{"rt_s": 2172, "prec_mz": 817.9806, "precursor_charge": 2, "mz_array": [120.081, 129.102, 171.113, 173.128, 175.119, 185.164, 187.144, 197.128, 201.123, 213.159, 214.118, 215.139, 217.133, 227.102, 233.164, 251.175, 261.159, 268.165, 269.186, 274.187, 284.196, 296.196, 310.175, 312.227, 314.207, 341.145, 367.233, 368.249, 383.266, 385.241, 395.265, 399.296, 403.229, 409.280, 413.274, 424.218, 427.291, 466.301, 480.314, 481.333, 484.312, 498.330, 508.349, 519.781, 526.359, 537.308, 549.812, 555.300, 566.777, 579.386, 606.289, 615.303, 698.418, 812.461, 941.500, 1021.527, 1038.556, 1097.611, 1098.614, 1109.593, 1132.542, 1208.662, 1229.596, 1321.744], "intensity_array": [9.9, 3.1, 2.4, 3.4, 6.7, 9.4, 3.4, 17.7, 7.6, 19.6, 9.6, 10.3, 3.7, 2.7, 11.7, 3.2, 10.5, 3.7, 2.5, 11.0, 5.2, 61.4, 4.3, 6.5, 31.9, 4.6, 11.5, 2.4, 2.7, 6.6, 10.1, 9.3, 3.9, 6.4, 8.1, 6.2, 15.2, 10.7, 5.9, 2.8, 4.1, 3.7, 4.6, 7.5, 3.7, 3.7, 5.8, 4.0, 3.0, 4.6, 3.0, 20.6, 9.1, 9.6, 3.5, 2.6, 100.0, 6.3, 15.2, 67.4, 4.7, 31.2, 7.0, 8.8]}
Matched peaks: 1038.56 y9 | 1109.59 y10 | 296.20 b3-H2O | 314.21 b3 | 1208.66 y11 | 213.16 int(VL) | 197.13 b2-H2O | 427.29 b4 | 274.19 y2 | 215.14 b2 | 812.46 y7 | 185.16 int(VL-CO) | 399.30 a4 | 698.42 y6 | 1321.74 y12 | 413.27 int(TVLV) | 201.12 int(TV) | 519.78 y9(2+) | 175.12 y1 | 312.23 int(VLV) | 409.28 b4-H2O | 284.20 int(LVA) | 579.39 b6-H2O | 508.35 b5-H2O | 341.15 int(PEN) | 555.30 y10(2+) | 403.23 y3 | 268.17 int(VAP) | 526.36 b5 | 941.50 y8 | 187.14 a2 | 173.13 int(TV-CO) | 227.10 int(PE) | 383.27 int(VLVA) | 1021.53 y9-NH3 | 171.11 int(VA)
Peptide call: LTVLVAPENPVVEVR (very high, 99%)
Theoretical neutral mass: 1633.9403 Da
Explained intensity: 73%
Protein match: Cell adhesion molecule 4 (CADM4, Q8NFZ8)
Organism: Homo sapiens
Order not shown by the fragments: L1-T2, P10-V12

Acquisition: The sample originates from Homo sapiens. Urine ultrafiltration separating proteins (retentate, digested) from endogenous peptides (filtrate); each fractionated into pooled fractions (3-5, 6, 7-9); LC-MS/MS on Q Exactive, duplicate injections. Recorded for this sample: material: urine; clinical group: healthy; extract: protein fraction (ultrafiltration retentate, digested); fraction: fraction 3-5; method: LC-MS/MS, Q Exactive. Fragmentation type: HCD.